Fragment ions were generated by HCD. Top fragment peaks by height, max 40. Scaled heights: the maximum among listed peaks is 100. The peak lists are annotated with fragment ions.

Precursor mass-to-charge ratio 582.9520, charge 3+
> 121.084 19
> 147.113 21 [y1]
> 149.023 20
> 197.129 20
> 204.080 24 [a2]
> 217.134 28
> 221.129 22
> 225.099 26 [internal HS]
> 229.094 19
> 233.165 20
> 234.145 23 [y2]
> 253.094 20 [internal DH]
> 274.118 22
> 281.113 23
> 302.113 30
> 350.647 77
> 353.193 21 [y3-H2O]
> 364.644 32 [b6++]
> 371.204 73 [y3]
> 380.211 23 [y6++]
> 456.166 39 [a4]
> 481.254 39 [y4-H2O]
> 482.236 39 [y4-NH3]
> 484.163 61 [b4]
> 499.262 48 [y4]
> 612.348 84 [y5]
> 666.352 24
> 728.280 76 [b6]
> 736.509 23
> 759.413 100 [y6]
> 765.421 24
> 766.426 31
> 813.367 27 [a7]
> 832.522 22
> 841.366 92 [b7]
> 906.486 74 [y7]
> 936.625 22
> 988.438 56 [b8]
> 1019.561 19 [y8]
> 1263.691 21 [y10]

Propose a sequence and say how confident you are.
{"C(cam)ADHPFLFFIQHSK": "almost certain"}

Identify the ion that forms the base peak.
m/z 759.413 corresponds to y6, i.e. the last 6 residues (FIQHSK), charge 1+.

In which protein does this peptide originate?
Serpin B6 (SERPINB6, P35237), residues 350 to 363.